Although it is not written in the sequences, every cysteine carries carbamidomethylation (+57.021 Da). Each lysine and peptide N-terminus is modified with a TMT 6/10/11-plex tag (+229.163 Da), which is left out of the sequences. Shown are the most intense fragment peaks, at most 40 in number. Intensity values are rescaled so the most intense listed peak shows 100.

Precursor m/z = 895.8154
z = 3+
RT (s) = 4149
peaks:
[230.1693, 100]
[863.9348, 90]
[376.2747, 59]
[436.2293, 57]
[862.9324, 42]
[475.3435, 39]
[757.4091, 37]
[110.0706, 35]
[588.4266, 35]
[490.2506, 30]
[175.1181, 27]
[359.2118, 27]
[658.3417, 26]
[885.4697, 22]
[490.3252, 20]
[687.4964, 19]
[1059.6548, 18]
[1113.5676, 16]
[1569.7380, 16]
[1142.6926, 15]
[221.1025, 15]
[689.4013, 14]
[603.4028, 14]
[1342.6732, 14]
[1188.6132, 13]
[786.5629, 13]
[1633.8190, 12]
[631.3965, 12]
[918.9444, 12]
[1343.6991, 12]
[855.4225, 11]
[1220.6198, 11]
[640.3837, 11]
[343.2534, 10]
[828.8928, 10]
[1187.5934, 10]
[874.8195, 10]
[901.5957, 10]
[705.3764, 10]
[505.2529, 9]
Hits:
#1 EMPAVQLDTQHM[Oxidation]GTDVVIVK (very high)
Formula: C111[13C]8H199N27[15N]2O36S2
Theoretical neutral mass: 2684.4283 Da
Precursor mass error: -1.5 ppm
Explained intensity: 54%
Precursor neutral mass: 2684.424 Da
Order not shown by the fragments: P3-A4, L7-D8, T9-Q10, H11-M12, G13-T14
Fragment matches:
* 110.07 = immonium H
* 230.17 = whole tag
* 359.21 = b1
* 376.27 = y1
* 475.34 = y2
* 490.25 = b2
* 588.43 = y3
* 658.34 = b4
* 687.50 = y4
* 757.41 = b5
* 786.56 = y5
* 885.47 = b6
* 901.60 = y6
* 1059.65 = y8
* 1113.57 = b8
* 1142.69 = y9-CH4SO
* 1342.67 = b10

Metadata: Organisms in this study: Homo sapiens and Mus musculus. The sample: method: TMT isobaric labelling, high pH reversed-phase fractionation, nanoLC-MS/MS DDA; fraction: fraction 11. The proteins underwent trypsin digestion. Fragmentation type: HCD.